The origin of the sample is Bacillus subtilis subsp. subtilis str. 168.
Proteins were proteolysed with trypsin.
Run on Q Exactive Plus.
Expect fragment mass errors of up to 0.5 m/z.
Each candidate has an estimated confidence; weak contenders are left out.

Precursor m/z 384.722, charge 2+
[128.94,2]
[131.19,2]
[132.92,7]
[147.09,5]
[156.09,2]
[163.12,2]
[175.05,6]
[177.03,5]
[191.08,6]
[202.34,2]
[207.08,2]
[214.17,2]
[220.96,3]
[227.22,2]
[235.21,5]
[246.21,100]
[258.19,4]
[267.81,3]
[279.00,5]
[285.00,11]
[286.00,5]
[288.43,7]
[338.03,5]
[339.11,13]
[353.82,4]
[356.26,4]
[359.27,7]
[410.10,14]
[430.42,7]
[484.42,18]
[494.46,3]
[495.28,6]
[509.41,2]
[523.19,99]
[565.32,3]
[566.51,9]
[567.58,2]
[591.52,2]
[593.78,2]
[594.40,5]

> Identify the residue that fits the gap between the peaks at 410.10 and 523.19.
Delta = 113.09; match: leucine or isoleucine (L/I) (residue mass 113.08).

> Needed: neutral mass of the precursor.
Subtract 1.00728 from the m/z and multiply the result by 2: 767.429 Da.

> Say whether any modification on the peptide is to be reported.
Reportable modification: yes; cyclisation to pyroglutamate on the N-terminus.

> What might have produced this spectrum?
[Gln->pyro-Glu]-QVQAIAR
Confidence: high

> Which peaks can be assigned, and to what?
175.05 (y1), 246.21 (y2), 339.11 (b3), 359.27 (y3), 410.10 (b4), 523.19 (b5), 594.40 (b6)

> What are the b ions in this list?
b3, b4, b5 and b6.

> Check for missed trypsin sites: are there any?
None present.

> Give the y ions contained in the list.
y1, y2 and y3.